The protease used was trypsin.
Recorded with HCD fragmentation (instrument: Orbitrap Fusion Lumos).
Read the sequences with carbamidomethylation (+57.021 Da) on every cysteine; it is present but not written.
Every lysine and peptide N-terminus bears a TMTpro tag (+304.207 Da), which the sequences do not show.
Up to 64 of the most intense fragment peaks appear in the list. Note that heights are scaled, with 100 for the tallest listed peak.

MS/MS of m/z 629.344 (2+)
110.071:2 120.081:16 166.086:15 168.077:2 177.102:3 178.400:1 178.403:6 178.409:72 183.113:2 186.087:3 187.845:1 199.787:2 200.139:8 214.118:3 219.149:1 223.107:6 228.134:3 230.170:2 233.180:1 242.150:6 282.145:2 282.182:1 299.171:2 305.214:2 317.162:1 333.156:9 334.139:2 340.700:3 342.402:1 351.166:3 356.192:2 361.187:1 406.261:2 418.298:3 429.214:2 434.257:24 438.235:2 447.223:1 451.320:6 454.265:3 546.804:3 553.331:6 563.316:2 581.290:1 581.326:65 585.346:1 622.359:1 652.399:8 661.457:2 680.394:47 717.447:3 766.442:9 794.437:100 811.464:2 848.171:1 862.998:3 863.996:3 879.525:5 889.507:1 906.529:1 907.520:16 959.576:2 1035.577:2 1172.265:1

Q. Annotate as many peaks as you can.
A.
- y1 +F, 166.086
- y2 +G, 223.107
- y3 +Q, 351.166
- b1 +E, 434.257
- b2 +F, 581.326
- b3 +V, 680.394
- b4 +N, 794.437
- b5 +L, 907.520
- b6 +Q, 1035.577
- y3-H2O, 333.156
- y3-NH3, 334.139
- y4-NH3, 447.223
- b2-H2O, 563.316
- b5-H2O, 889.507
- a1, 406.261
- a2, 553.331
- a3, 652.399
- a4, 766.442
- a5, 879.525
- internal QG, 186.087
- internal NL-CO, 200.139
- internal VN, 214.118
- internal NL, 228.134
- internal LQ, 242.150
- internal LQG, 299.171
- internal NLQ, 356.192
- internal FVN, 361.187
- imm F, 120.081
- whole tag, 305.214

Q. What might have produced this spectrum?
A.
- EFVNLQGF	near certain, 99%

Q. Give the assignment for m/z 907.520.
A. What appears at m/z 907.520 is b5, namely the first 5 residues (EFVNL), charge 1+.

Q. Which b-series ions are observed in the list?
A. b1, b2, b3, b4, b5 and b6.

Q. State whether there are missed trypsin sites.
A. None.

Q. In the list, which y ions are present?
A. y1, y2 and y3.